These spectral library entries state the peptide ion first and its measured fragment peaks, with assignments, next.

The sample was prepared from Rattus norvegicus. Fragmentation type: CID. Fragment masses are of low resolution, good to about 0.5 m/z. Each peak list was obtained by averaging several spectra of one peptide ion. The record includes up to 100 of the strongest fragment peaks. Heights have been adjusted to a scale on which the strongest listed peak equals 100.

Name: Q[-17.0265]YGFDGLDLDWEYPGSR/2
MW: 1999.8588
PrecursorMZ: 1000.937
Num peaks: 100
398.30 3 y4-H2O
399.30 2
416.30 66 y4
417.30 4 y4 iso1
479.30 2 b4
561.50 4
562.50 1
579.40 67 y5
580.40 6 y5 iso1
593.40 1
594.40 2 b5
599.40 3
600.30 1
651.40 5 b6
701.50 2
708.50 16 y6
709.50 2 y6 iso1
712.50 1
718.40 2
736.40 2
737.50 2
746.30 1
755.60 1
762.30 1
764.30 18 b7
765.40 3 b7 iso1
783.70 4
795.50 2
800.60 2
816.70 2
833.40 1
835.50 1
841.50 1
845.60 3
850.50 2
861.40 2 b8-H2O
862.40 2
863.90 8 y15(2+)
864.60 1
868.70 2
869.80 1
872.80 3
876.60 1
879.30 27 b8
880.40 4 b8 iso1
894.50 26 y7
895.50 5 y7 iso1
944.50 1
955.70 4
956.80 1
964.40 2
965.40 1
968.40 2
968.90 3
974.60 5 b9-H2O
975.70 1 b9-H2O iso1
976.50 3
977.80 3
978.90 1
981.50 4
982.50 3
983.30 7
983.80 5
985.60 2
990.30 3
991.70 4
992.60 3
1089.50 4 b10-H2O
1090.50 1
1104.70 1
1107.40 14 b10
1108.40 3 b10 iso1
1122.60 7 y9
1123.70 2 y9 iso1
1140.70 11
1141.80 5
1219.80 2
1237.60 20 y10
1238.70 4 y10 iso1
1255.90 3
1256.80 2
1275.50 2
1293.50 26 b11
1294.60 7 b11 iso1
1305.30 2
1384.90 2
1404.50 5 b12-H2O
1405.60 2
1407.80 5 y12
1408.90 1 y12 iso1
1422.50 56 b12
1423.50 14 b12 iso1
1522.80 4 y13
1523.70 2 y13 iso1
1557.60 1
1567.60 8 b13-H2O
1568.60 3
1585.60 100 b13
1586.60 30 b13 iso1
1826.80 2 b16
Reliability: 0.99